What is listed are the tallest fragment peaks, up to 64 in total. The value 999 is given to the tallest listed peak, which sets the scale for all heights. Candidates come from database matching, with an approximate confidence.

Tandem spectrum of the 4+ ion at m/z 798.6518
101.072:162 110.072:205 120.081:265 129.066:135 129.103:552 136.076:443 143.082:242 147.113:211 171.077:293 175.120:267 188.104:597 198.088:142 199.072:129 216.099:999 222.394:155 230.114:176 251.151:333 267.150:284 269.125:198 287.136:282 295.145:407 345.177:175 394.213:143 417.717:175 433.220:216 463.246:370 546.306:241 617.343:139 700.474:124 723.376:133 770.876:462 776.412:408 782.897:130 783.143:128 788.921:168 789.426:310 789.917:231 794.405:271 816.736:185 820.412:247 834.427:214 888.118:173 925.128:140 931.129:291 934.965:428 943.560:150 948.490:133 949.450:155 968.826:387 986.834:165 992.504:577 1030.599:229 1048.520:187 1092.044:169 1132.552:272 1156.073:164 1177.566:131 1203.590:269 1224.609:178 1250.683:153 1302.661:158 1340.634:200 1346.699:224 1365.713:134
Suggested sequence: NTALETLHQNSITQVSIYEVDKQDC(cam)RK via the M+1 peak (90%)
Formula: C134H220N40O48S | Theoretical neutral mass: 3189.5724 Da | Protein's organism: Homo sapiens | Observed mass: 3190.578 Da (M+1 peak) | Stretches of unproven order: N1-T2, T6-L7, N10-I12, T13-Q14, S16-I17, K22-D24, C25-R26
Interpreted peaks:
101.072 162 immonium Q
110.072 205 immonium H
120.081 265 n/a
129.066 135 n/a
129.103 552 y1-H2O
136.076 443 immonium Y
143.082 242 n/a
147.113 211 y1
171.077 293 n/a
175.120 267 n/a
188.104 597 a2
198.088 142 b2-H2O
199.072 129 b2-NH3
216.099 999 b2
222.394 155 n/a
230.114 176 int(TQ)
251.151 333 int(LH)
267.150 284 n/a
269.125 198 b3-H2O
287.136 282 b3
295.145 407 n/a
345.177 175 n/a
394.213 143 n/a
417.717 175 y6++
433.220 216 n/a
463.246 370 y3
546.306 241 n/a
617.343 139 n/a
700.474 124 n/a
723.376 133 n/a
770.876 462 y12++
776.412 408 n/a
782.897 130 n/a
783.143 128 n/a
788.921 168 n/a
789.426 310 n/a
789.917 231 n/a
794.405 271 n/a
816.736 185 y20+++
820.412 247 y13++
834.427 214 y6
888.118 173 y22+++
925.128 140 n/a
931.129 291 y23+++
934.965 428 y15++
943.560 150 n/a
948.490 133 n/a
949.450 155 y7
968.826 387 y24+++
986.834 165 n/a
992.504 577 y25+++
1030.599 229 n/a
1048.520 187 y8
1092.044 169 y18++
1132.552 272 n/a
1156.073 164 y19++
1177.566 131 y9
1203.590 269 n/a
1224.609 178 y20++
1250.683 153 n/a
1302.661 158 n/a
1340.634 200 y10
1346.699 224 n/a
1365.713 134 n/a

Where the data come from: Source species: Homo sapiens. Triton X-100/TBS protein extraction, ProteoMiner low-abundance protein enrichment, tryptic digestion, peptide fractionation; LC-MS/MS on Q Exactive HF with PRM verification. The sample: material: bladder tissue; method: LC-MS/MS, Q Exactive HF. The digest was prepared with trypsin. Fragmentation method: HCD.